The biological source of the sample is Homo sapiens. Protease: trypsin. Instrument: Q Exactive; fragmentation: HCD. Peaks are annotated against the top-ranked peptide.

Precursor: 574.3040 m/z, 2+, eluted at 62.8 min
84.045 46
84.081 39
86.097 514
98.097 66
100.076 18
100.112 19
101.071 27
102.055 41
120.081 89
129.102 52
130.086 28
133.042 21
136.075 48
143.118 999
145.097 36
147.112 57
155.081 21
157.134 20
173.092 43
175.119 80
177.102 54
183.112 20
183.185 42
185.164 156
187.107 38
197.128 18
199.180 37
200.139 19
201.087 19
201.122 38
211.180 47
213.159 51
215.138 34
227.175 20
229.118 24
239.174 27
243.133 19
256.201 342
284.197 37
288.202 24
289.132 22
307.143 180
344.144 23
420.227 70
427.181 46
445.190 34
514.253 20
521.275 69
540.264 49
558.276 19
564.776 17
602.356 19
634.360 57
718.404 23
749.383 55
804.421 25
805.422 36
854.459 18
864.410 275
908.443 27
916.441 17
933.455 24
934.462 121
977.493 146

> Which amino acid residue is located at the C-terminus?
Lysine, K.

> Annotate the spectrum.
147.112 is y1+, 307.143 is y2+, 420.227 is y3+, 521.275 is y4+, 634.360 is y5+, 749.383 is y6+, 864.410 is y7+, 977.493 is y8+, 284.197 is b2+, 514.253 is b4+, 129.102 is y1-H2O+, 130.086 is y1-NH3+, 289.132 is y2-H2O+, 143.118 is a1+, 256.201 is a2+, 197.128 is int(LT-H2O), 201.122 is int(LD-CO), 215.138 is int(LT), 229.118 is int(LD), 344.144 is int(LDD), 445.190 is int(DDLT), 84.081 is immonium K-NH3, 86.097 is immonium L/I, 133.042 is immonium C(cam)

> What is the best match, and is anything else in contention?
{"[Carbamidomethyl]-ILDDLTLC[Carbamidomethyl]K": 0.90}

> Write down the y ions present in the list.
y1, y2, y3, y4, y5, y6, y7 and y8.

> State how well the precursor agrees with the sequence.
A theoretical m/z of 574.3050 puts the error at -1.8 ppm.

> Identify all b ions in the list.
b2 and b4.